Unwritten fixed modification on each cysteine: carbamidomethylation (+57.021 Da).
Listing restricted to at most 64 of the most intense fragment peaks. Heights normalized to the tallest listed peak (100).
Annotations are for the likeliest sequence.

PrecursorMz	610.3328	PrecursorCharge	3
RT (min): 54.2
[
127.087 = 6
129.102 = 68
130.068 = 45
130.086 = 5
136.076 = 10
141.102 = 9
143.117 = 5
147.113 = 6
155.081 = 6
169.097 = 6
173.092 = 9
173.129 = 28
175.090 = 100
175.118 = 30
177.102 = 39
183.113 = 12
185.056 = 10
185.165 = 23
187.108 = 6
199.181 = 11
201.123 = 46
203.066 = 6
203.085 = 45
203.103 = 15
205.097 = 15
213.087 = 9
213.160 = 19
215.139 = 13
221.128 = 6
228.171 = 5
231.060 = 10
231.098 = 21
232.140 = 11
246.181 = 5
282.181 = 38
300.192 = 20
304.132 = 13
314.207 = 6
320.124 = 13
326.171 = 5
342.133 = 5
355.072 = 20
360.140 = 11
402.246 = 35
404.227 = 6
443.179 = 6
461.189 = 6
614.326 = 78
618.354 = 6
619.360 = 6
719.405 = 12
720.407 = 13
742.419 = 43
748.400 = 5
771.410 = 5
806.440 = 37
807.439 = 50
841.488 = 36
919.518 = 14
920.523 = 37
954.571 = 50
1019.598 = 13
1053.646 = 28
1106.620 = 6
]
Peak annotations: 175.12 y1 +R, 402.25 y4 +GVA, 614.33 y6 +PD, 742.42 y7 +K, 841.49 y8 +V, 954.57 y9 +L, 1053.65 y10 +V, 203.09 b2 +MA, 304.13 b3 +T, 175.09 a2, 314.21 internal TLV, 360.14 internal TEE, 461.19 internal TEET
Interpretation: MATEETLVLVKPDGVAR 0.99
Modified residues: none
Molecular formula: C79H137N21O26S
Calculated monoisotopic mass: 1827.9764 Da
Mass error: +0.1 ppm
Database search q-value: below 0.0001

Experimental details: Derived from Microbacterium sp. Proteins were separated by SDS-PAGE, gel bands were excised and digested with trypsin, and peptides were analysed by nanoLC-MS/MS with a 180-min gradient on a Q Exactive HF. Sample conditions: strain: HG3. Protease used: trypsin. The spectra were recorded on Q Exactive HF.